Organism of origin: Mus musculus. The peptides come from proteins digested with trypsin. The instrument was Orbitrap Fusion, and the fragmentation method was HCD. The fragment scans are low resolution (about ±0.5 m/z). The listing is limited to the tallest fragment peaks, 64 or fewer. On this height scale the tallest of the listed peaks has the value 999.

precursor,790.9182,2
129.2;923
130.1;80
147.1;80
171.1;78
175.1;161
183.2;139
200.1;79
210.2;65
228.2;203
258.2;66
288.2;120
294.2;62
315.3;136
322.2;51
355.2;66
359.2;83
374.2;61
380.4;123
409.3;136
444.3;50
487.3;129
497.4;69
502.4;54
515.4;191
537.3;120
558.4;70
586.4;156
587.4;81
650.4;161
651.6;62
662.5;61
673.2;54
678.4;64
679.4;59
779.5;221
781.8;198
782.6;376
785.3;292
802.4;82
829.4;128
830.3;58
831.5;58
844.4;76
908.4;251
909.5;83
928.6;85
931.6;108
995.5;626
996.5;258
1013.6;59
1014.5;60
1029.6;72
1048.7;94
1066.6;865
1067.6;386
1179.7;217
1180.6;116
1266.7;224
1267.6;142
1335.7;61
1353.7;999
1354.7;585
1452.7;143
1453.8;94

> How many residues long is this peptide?
The peptide has 14 residues.

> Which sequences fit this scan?
KVSSLASEELQSFR
Reliability: almost certain, 99%

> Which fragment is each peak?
{"175.1": "y1", "200.1": "a2", "210.2": "b2-H2O", "228.2": "b2", "315.3": "b3", "322.2": "y2", "374.2": "a4", "409.3": "y3", "487.3": "a5", "497.4": "b5-H2O", "515.4": "b5", "537.3": "y4", "558.4": "a6", "586.4": "b6", "650.4": "y5", "651.6": "y5 isotope", "779.5": "y6", "781.8": "precursor-H2O++", "785.3": "b8-NH3", "802.4": "b8", "908.4": "y7", "909.5": "y7 isotope", "931.6": "b9", "995.5": "y8", "996.5": "y8 isotope", "1066.6": "y9", "1067.6": "y9 isotope", "1179.7": "y10", "1180.6": "y10 isotope", "1266.7": "y11", "1267.6": "y11 isotope", "1335.7": "y12-H2O", "1353.7": "y12", "1354.7": "y12 isotope", "1452.7": "y13", "1453.8": "y13 isotope"}